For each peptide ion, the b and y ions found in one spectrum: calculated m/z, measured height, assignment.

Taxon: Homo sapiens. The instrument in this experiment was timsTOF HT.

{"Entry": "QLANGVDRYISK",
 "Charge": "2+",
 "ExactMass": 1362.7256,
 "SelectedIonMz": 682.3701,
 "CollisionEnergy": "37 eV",
 "peak_mz": [234.14, 313.19, 510.29, 666.39, 781.42, 854.45, 937.51, 1051.55, 1122.59, 1130.60, 1217.63],
 "I": [67, 83, 100, 38, 49, 56, 58, 49, 51, 79, 28],
 "label": ["y2", "b3", "y4", "y5", "y6", "b8", "y8", "y9", "y10", "b10", "b11"]}

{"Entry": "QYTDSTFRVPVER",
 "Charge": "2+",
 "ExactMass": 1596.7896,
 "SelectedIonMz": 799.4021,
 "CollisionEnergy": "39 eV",
 "peak_mz": [500.28, 599.35, 696.28, 902.52, 999.45, 1098.52],
 "I": [100, 69, 48, 81, 61, 45],
 "label": ["y4", "y5", "b6", "y7", "b8", "b9"]}

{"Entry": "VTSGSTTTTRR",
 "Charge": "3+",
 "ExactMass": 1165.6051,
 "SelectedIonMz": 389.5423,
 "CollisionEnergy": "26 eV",
 "peak_mz": [368.21, 440.24, 483.75, 533.32, 534.28, 634.36, 822.44, 879.46],
 "I": [69, 85, 100, 63, 53, 57, 60, 39],
 "label": ["y6 2+", "y8 2+", "y9 2+", "y4", "y10 2+", "y5", "y7", "y8"]}

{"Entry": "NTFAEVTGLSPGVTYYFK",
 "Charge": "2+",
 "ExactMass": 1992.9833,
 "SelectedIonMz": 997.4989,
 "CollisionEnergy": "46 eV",
 "peak_mz": [216.10, 294.18, 363.17, 434.20, 457.24, 563.25, 620.31, 662.31, 721.36, 763.36, 820.38, 820.42, 877.45, 933.47, 974.50, 1020.50, 1061.53, 1117.55, 1174.57, 1174.61, 1231.64, 1273.64, 1332.68, 1374.69, 1431.75, 1537.75, 1560.79, 1631.83],
 "I": [8, 17, 31, 13, 34, 96, 8, 18, 29, 25, 20, 5, 7, 8, 100, 15, 74, 4, 4, 16, 19, 4, 24, 6, 11, 3, 8, 3],
 "label": ["b2", "y2", "b3", "b4", "y3", "b5", "y4", "b6", "y5", "b7", "b8", "y6", "y7", "b9", "y8", "b10", "y9", "b11", "b12", "y10", "y11", "b13", "y12", "b14", "y13", "b15", "y14", "y15"]}

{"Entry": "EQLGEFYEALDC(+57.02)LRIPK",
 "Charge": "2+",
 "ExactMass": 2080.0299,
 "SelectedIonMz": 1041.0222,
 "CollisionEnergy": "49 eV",
 "peak_mz": [244.17, 258.11, 357.25, 371.19, 428.21, 513.35, 557.26, 626.43, 704.33, 786.47, 867.39, 901.49, 996.43, 1014.58, 1067.47, 1085.61, 1180.55, 1214.66, 1295.58, 1377.72, 1524.79],
 "I": [65, 100, 39, 39, 33, 20, 59, 25, 15, 60, 44, 47, 29, 64, 27, 37, 22, 28, 20, 27, 14],
 "label": ["y2", "b2", "y3", "b3", "b4", "y4", "b5", "y5", "b6", "y6", "b7", "y7", "b8", "y8", "b9", "y9", "b10", "y10", "b11", "y11", "y12"]}

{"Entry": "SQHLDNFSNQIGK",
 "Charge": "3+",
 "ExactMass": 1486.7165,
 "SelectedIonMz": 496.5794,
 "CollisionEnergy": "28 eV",
 "peak_mz": [317.22, 353.16, 445.28, 466.24, 522.23, 559.32, 581.27, 646.35, 695.31, 793.42, 842.38, 1043.45],
 "I": [97, 63, 58, 91, 100, 65, 87, 87, 94, 47, 97, 53],
 "label": ["y3", "b3", "y4", "b4", "b9 2+", "y5", "b5", "y6", "b6", "y7", "b7", "b9"]}

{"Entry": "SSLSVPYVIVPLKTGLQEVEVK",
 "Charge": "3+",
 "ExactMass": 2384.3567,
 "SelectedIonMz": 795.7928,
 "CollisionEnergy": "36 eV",
 "peak_mz": [288.16, 302.17, 375.19, 375.22, 474.26, 474.29, 622.37, 670.89, 720.43, 734.37, 776.97, 826.50, 833.44, 908.03, 956.54, 956.56, 1002.55, 1006.08, 1006.10, 1049.61, 1106.15, 1130.64, 1340.78],
 "I": [13, 8, 24, 25, 10, 21, 20, 12, 19, 5, 26, 11, 8, 10, 11, 100, 12, 22, 10, 21, 14, 11, 26],
 "label": ["b3", "y5 2+", "b4", "y3", "b5", "y4", "y11 2+", "y12 2+", "y13 2+", "b7", "y14 2+", "y15 2+", "b8", "y16 2+", "b18 2+", "y17 2+", "y9", "b19 2+", "y18 2+", "y19 2+", "y20 2+", "y10", "y12"]}

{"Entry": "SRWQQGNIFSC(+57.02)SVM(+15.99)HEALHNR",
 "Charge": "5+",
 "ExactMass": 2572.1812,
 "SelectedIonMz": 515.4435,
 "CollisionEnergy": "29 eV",
 "peak_mz": [244.14, 426.22, 512.24, 539.30, 558.28, 605.29, 610.34, 685.31, 728.82, 739.38, 743.36, 802.36, 857.40, 876.44, 1023.48],
 "I": [25, 65, 57, 41, 34, 44, 52, 31, 65, 48, 78, 100, 54, 44, 27],
 "label": ["b2", "y3", "y8 2+", "y4", "b4", "y10 2+", "y5", "y11 2+", "y12 2+", "y6", "b6", "y13 2+", "b7", "y7", "y8"]}